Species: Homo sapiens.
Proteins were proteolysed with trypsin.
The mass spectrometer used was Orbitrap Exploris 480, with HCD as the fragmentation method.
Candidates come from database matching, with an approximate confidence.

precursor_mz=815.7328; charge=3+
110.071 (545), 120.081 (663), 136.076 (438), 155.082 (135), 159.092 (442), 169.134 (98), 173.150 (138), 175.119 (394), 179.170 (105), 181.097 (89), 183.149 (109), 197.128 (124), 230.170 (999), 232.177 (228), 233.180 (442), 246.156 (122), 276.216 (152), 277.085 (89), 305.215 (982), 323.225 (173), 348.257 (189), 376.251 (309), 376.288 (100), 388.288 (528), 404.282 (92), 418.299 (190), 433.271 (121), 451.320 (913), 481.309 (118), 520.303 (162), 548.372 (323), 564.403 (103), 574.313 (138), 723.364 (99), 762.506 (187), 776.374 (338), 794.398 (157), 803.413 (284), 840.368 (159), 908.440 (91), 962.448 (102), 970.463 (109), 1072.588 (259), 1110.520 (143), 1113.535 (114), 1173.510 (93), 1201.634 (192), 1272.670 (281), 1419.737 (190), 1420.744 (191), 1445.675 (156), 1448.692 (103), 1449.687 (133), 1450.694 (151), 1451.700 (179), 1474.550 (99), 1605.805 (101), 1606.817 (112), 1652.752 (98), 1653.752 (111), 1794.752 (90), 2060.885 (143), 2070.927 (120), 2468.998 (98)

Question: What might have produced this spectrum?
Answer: [TMTpro]-AM[Oxidation]DSDWFAENYMGRK[TMTpro]
Certainty: secure, 99%

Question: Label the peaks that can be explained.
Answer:
mz,ion
451.32,y1
1072.59,y6
1201.63,y7
1272.67,y8
1419.74,y9
1605.81,y10
803.41,y10 2+
376.25,b1
840.37,b5
1173.51,b7
794.40,y10-H2O 2+
574.31,b3-CH4SO
776.37,b5-CH4SO
962.45,b6-CH4SO
348.26,a1
120.08,imm(F)
136.08,imm(Y)
159.09,imm(W)
305.22,whole tag
1420.74,y9 isotope
1606.82,y10 isotope

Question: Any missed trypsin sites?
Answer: Cleavage did not occur after R14; the total is 1.

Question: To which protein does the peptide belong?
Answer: Trifunctional enzyme subunit beta, mitochondrial (HADHB, P55084), residues 392 to 406.

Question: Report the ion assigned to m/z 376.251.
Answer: That's b1 at m/z 376.251, in other words the first residue (A), charge 1+.